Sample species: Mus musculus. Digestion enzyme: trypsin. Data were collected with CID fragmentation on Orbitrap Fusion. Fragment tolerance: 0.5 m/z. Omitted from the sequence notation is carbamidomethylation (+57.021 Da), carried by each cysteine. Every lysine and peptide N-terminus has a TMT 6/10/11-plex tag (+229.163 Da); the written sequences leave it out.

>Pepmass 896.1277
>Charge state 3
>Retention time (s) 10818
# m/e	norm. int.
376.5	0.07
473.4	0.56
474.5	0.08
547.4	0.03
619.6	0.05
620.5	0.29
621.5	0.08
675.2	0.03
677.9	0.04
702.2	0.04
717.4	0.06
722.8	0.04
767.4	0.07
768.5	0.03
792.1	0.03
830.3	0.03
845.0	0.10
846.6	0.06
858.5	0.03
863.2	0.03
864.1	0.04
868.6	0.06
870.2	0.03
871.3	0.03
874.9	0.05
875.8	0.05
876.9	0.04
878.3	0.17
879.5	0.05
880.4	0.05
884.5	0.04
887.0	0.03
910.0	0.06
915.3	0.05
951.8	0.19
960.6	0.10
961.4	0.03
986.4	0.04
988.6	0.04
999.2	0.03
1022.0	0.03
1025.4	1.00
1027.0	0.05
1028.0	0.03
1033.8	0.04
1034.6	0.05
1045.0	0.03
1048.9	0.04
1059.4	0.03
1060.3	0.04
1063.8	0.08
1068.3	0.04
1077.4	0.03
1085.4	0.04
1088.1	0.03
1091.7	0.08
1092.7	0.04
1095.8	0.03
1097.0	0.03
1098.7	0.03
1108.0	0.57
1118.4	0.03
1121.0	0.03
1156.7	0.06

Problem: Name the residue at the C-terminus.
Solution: Lysine [K].

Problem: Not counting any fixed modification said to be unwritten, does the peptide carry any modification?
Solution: The answer is no.

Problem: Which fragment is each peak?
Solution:
1025.4,b18-H2O^2
473.4,y2
620.5,y3
951.8,b17-H2O^2
960.6,b17^2
474.5,y2 M+1
621.5,y3 M+1
376.5,y1
868.6,y5

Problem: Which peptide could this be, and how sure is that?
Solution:
1. GAAVDEDVVTSVADEMTFFPK [99%]